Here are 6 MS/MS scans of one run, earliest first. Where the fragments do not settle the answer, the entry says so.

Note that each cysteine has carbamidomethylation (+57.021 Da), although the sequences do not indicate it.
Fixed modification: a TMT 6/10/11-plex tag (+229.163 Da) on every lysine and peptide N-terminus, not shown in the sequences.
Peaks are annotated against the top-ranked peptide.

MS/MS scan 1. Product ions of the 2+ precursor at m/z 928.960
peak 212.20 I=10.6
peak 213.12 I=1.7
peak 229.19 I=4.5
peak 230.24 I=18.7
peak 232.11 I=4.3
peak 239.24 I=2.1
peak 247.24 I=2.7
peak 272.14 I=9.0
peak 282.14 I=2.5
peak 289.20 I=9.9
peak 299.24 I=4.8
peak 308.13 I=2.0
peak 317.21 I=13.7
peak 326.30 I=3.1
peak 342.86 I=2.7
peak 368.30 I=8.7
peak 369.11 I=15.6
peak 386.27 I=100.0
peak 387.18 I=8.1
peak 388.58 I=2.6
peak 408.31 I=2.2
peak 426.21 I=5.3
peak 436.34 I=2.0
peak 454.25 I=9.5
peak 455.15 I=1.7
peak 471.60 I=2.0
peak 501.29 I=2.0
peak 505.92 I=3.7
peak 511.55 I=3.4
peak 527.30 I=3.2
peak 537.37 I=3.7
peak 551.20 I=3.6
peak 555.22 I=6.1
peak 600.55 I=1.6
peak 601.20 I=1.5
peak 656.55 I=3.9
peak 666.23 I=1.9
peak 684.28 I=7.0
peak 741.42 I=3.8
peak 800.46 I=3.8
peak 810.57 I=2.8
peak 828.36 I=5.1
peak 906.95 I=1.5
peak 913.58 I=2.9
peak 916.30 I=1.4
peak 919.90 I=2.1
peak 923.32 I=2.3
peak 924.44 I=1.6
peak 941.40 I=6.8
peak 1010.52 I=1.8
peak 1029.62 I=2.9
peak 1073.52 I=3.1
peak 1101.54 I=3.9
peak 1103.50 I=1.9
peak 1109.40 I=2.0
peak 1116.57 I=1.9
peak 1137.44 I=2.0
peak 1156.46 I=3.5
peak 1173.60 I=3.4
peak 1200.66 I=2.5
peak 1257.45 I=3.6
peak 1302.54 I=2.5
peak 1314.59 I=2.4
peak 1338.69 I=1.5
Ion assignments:
  386.27 y3+ +PNR
  501.29 y4+ +D
  1029.62 y9+
  1173.60 y11+ +GS
  1302.54 y12+ +E
  317.21 b1+ +S
  454.25 b2+ +H
  555.22 b3+ +T
  684.28 b4+ +E
  741.42 b5+ +G
  828.36 b6+ +S
  941.40 b7+ +L
  1101.54 b8+ +C
  1200.66 b9+ +V
  1257.45 b10+ +G
  272.14 y2-NH3+
  368.30 y3-H2O+
  369.11 y3-NH3+
  1156.46 y11-NH3+
  537.37 b3-H2O+
  810.57 b6-H2O+
  923.32 b7-H2O+
  1338.69 b11-H2O+
  426.21 a2+
  527.30 a3+
  800.46 a6+
  913.58 a7+
  1073.52 a8+
  289.20 y2+ or a1+
  919.90 prec-H2O++
  387.18 y3+ isotope
  455.15 b2+ isotope
  924.44 b7-H2O+ isotope
Suggested sequence: SHTEGSLCVGVDPNR
Conf.: 99%

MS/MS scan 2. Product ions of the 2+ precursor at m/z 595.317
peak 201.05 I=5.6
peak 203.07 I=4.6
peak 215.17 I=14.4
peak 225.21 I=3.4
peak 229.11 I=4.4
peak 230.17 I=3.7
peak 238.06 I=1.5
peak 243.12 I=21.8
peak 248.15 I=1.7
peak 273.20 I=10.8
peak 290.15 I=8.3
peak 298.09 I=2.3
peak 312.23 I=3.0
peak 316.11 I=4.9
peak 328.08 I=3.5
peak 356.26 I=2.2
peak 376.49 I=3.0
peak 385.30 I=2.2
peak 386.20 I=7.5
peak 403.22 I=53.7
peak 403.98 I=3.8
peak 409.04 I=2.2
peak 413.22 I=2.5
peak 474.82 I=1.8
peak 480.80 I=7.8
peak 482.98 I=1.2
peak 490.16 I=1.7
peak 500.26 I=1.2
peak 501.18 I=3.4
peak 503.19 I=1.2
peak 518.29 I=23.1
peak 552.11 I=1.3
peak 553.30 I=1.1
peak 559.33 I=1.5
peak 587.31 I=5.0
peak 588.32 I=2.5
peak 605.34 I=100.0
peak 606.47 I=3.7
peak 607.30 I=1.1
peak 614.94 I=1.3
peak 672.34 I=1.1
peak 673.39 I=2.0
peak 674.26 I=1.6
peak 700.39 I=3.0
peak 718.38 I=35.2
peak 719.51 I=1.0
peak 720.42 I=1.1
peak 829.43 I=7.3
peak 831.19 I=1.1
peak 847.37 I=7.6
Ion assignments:
  829.43 y7+
  587.31 b3+ +MEP
  588.32 b3+ isotope
Suggested sequence: MEPLAPM[Oxidation]R
Conf.: 35%
Other possibilities: M[Oxidation]EPLAPMR, 30%
The peaks do not settle the modification site.

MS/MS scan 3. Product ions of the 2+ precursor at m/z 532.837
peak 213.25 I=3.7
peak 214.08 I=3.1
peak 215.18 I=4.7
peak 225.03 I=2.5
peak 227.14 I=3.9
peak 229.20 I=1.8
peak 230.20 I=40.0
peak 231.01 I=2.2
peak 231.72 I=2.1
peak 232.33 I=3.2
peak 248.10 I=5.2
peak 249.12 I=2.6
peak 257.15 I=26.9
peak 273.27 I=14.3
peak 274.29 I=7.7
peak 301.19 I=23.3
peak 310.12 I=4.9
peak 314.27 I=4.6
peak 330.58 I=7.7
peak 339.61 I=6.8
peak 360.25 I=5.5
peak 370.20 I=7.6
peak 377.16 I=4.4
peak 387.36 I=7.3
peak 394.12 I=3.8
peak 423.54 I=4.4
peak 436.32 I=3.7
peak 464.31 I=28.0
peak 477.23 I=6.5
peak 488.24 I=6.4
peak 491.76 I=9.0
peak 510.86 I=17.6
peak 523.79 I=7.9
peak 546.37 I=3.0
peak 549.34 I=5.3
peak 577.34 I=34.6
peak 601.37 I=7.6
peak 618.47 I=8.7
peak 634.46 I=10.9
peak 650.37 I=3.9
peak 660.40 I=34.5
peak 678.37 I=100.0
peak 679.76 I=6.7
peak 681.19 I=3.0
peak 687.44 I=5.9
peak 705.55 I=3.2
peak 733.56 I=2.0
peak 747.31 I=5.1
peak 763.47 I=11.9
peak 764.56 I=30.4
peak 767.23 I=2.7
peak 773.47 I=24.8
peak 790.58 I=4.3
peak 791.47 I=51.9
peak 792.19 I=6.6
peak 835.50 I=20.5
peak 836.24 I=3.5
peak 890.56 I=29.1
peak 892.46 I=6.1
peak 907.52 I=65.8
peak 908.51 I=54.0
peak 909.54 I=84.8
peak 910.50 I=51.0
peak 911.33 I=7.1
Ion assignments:
  387.36 y3+ +IVR
  488.24 y4+ +T
  601.37 y5+ +L
  764.56 y6+ +Y
  301.19 b1+ +A
  464.31 b2+ +Y
  577.34 b3+ +L
  678.37 b4+ +T
  791.47 b5+ +I
  890.56 b6+ +V
  257.15 y2-NH3+
  370.20 y3-NH3+
  660.40 b4-H2O+
  773.47 b5-H2O+
  273.27 a1+
  436.32 a2+
  549.34 a3+
  650.37 a4+
  763.47 a5+
Suggested sequence: AYLTIVR
Conf.: 99%

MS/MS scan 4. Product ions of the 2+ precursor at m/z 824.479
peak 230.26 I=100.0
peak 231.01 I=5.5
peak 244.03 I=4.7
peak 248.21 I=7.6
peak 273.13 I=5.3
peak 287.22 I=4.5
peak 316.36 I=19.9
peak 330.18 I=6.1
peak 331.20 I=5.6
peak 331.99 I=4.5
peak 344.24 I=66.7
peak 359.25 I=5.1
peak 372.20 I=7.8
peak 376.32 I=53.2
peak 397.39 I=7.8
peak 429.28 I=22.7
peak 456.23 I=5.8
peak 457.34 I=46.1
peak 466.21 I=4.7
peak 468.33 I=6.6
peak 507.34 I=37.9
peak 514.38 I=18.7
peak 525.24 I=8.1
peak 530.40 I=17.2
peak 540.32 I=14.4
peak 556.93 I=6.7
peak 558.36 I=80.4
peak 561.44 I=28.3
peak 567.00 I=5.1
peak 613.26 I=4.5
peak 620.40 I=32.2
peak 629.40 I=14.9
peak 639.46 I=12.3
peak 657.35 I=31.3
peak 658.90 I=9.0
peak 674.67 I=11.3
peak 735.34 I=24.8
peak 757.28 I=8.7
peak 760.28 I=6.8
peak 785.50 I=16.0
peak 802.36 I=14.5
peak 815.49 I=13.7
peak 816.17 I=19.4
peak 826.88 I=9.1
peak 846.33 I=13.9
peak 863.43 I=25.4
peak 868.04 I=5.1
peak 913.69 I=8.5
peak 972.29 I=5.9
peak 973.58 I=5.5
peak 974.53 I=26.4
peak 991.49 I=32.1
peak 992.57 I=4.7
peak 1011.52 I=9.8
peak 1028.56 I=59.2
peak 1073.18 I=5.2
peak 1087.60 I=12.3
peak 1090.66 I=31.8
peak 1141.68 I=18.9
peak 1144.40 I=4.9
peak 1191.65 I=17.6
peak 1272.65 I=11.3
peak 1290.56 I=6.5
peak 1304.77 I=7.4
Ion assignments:
  376.32 y1+ +K
  507.34 y2+ +M
  620.40 y3+ +I
  735.34 y4+ +D
  863.43 y5+ +Q
  991.49 y6+ +Q
  1090.66 y7+ +V
  1191.65 y8+ +T
  1304.77 y9+ +L
  344.24 b1+ +N
  457.34 b2+ +L
  558.36 b3+ +T
  657.35 b4+ +V
  785.50 b5+ +Q
  913.69 b6+ +Q
  1028.56 b7+ +D
  1141.68 b8+ +I
  1272.65 b9+ +M
  359.25 y1-NH3+
  973.58 y6-H2O+
  974.53 y6-NH3+
  540.32 b3-H2O+
  639.46 b4-H2O+
  1011.52 b7-NH3+
  316.36 a1+
  429.28 a2+
  530.40 a3+
  629.40 a4+
  815.49 prec-H2O++
  992.57 y6+ isotope
Suggested sequence: NLTVQQDIMK
Conf.: 99%

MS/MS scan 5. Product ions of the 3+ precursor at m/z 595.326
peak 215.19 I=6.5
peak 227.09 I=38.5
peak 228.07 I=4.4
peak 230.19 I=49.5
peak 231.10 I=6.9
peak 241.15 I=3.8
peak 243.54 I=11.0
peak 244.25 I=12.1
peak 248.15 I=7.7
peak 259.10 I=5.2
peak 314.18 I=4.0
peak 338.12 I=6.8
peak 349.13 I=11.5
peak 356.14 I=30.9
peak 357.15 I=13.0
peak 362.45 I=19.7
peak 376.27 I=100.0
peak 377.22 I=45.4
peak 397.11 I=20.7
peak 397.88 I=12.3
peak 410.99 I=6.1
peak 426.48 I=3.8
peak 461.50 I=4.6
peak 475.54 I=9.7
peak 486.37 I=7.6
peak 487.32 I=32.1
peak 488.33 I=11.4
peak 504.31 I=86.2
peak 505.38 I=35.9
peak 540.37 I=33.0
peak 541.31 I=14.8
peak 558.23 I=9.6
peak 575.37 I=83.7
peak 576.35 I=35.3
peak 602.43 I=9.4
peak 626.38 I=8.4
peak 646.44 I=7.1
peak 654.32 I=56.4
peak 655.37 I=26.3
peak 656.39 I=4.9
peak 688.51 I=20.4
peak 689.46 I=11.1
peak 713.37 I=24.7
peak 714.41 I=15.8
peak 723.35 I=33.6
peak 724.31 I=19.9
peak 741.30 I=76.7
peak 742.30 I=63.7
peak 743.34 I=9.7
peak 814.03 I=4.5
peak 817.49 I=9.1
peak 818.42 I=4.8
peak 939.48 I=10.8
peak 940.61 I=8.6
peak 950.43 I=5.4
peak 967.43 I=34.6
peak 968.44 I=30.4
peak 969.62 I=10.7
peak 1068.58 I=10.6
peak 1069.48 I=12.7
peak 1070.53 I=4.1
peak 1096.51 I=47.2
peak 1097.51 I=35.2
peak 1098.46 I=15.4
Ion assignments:
  376.27 y1+ +K
  504.31 y2+ +Q
  575.37 y3+ +A
  688.51 y4+ +L
  817.49 y5+ +E
  540.37 b2+ +FY
  654.32 b3+ +N
  741.30 b4+ +S
  967.43 b6+ +PE
  1096.51 b7+ +E
  486.37 y2-H2O+
  487.32 y2-NH3+
  723.35 b4-H2O+
  950.43 b6-NH3+
  626.38 a3+
  713.37 a4+
  488.33 y2-NH3+ isotope
  505.38 y2+ isotope
  541.31 b2+ isotope
  576.35 y3+ isotope
  655.37 b3+ isotope
  689.46 y4+ isotope
  818.42 y5+ isotope
  1097.51 b7+ isotope
Suggested sequence: FYNSPEELAQK
Conf.: 99%

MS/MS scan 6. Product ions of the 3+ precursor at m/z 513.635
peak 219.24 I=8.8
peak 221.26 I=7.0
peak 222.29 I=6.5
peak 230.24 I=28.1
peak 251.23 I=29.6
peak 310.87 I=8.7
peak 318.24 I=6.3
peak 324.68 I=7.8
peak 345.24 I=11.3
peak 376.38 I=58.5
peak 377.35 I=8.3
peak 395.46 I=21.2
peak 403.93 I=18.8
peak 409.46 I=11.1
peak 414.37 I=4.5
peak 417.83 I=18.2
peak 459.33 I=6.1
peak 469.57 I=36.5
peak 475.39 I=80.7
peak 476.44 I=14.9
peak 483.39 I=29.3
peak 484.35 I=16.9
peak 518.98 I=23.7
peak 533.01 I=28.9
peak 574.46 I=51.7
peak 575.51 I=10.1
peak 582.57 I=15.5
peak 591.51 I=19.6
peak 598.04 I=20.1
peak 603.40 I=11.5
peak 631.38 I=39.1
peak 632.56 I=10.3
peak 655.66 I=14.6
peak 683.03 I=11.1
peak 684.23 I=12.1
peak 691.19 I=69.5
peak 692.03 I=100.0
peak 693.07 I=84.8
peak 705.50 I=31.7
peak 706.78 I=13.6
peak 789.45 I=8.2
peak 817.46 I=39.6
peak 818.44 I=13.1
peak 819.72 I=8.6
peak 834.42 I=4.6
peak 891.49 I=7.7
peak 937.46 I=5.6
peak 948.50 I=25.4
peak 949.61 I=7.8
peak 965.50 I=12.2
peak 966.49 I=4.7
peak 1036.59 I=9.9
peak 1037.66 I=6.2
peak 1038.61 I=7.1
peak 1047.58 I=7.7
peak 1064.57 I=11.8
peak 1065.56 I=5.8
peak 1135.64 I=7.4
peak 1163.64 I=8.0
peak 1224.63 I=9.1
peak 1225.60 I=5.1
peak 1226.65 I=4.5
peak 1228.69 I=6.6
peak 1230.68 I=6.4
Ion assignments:
  376.38 y1+ +K
  475.39 y2+ +V
  574.46 y3+ +V
  705.50 y4+ +M
  891.49 y5+ +W
  1038.61 y6+ +F
  598.04 y7++ +R
  345.24 b1+ +D
  251.23 b2++ +R
  324.68 b3++ +F
  834.42 b4+ +W
  417.83 b4++
  965.50 b5+ +M
  1064.57 b6+ +V
  533.01 b6++
  1163.64 b7+ +V
  582.57 b7++
  631.38 b3-NH3+
  1047.58 b6-NH3+
  483.39 b5++ or b2-H2O+
  377.35 y1+ isotope
  476.44 y2+ isotope
  575.51 y3+ isotope
  632.56 b3-NH3+ isotope
  966.49 b5+ isotope
  1065.56 b6+ isotope
Suggested sequence: DRFWMVVK
Conf.: 99%

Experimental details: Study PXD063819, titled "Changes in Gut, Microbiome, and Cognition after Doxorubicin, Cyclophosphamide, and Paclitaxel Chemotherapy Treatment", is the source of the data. The sample was obtained from Mus musculus. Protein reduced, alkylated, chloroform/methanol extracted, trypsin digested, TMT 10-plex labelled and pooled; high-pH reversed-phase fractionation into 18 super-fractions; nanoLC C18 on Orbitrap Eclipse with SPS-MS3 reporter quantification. The peptides come from proteins digested with trypsin. Measured on Orbitrap Eclipse. Fragments were measured at unit resolution, so match them within 0.5 m/z.